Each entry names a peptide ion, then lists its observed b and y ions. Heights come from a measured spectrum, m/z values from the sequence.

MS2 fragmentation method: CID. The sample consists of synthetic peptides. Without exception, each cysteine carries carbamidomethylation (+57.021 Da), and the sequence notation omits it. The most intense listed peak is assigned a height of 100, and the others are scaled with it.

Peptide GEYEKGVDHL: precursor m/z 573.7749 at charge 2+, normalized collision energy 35
187.071	5 b2
269.161	24 y2
270.642	2 y5++
304.140	6 b5++
332.650	2 b6++
350.135	14 b3
382.185	2 b7++
384.188	18 y3
399.211	2 y7++
479.177	8 b4
480.743	74 y8++
483.256	5 y4
508.228	100 b9++
540.278	33 y5
607.272	3 b5
664.294	2 b6
668.373	20 y6
763.362	31 b7
797.415	17 y7
878.389	30 b8
960.479	8 y8
1015.448	5 b9

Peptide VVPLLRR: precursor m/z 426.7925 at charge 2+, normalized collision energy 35
175.119	5 y1
199.144	3 b2
327.724	100 y5++
377.258	5 y6++
409.281	2 b4
444.304	2 y3
557.388	1 y4
654.441	14 y5
678.466	6 b6

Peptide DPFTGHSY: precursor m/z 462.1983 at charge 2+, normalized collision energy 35
182.081	43 y1
213.087	28 b2
269.113	20 y2
282.624	6 y5++
328.145	3 b6++
356.158	81 y6++
360.155	53 b3
371.661	17 b7++
404.685	61 y7++
406.172	7 y3
518.225	2 b5
564.241	100 y5
655.283	15 b6
711.310	82 y6
742.315	16 b7

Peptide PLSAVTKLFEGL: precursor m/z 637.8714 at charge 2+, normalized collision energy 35
189.123	2 y2
211.144	15 b2
298.176	13 b3
318.166	5 y3
369.213	19 b4
453.768	1 y8++
465.234	10 y4
468.282	34 b5
479.292	2 b9++
489.287	1 y9++
532.803	2 y10++
543.813	32 b10++
569.329	19 b6
572.324	24 b11++
578.318	9 y5
589.345	3 y11++
697.424	12 b7
706.413	26 y6
807.461	85 y7
810.508	20 b8
906.529	42 y8
957.577	32 b9
977.567	20 y9
1064.599	100 y10
1086.619	16 b10
1143.641	4 b11
1177.683	7 y11

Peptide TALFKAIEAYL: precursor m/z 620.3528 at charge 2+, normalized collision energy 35
286.176	4 b3
295.165	18 y2
366.202	7 y3
373.234	1 b7++
433.245	5 b4
437.755	1 b8++
473.274	8 b9++
495.245	17 y4
534.310	11 y9++
554.805	100 b10++
561.340	7 b5
608.329	3 y5
632.377	3 b6
679.366	3 y6
745.461	26 b7
807.461	5 y7
874.503	15 b8
945.540	38 b9
954.529	7 y8
1067.614	6 y9
1108.604	9 b10

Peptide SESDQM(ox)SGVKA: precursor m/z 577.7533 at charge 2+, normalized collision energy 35
217.082	27 b2
218.150	43 y2
304.114	6 b3
317.218	3 y3
368.687	2 y7++
374.240	8 y4
419.141	7 b4
461.272	28 y5
469.716	40 y9++
533.229	8 b10++
534.237	7 y10++
547.199	7 b5
608.307	12 y6
694.235	7 b6
736.366	11 y7
781.267	4 b7
838.288	2 b8
851.393	13 y8
937.357	67 b9
938.425	100 y9

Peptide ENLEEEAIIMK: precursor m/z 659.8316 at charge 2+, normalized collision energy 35
244.093	7 b2
278.153	36 y2
357.177	6 b3
391.237	93 y3
486.219	8 b4
504.321	44 y4
538.289	15 y9++
575.359	45 y5
595.310	6 y10++
615.262	6 b5
704.401	60 y6
744.305	4 b6
815.342	13 b7
833.444	100 y7
928.426	16 b8
962.486	71 y8
1041.510	14 b9
1075.570	28 y9
1172.550	7 b10

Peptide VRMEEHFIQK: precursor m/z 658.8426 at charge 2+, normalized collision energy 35
256.177	2 b2
275.171	9 y2
387.217	2 b3
388.255	11 y3
391.684	17 b6++
465.219	46 b7++
516.260	16 b4
521.761	36 b8++
531.258	3 y8++
535.324	24 y4
585.790	100 b9++
609.308	2 y9++
645.302	26 b5
672.383	14 y5
782.361	29 b6
801.425	9 y6
929.430	35 b7
930.468	18 y7
1042.514	77 b8
1061.508	8 y8
1170.572	13 b9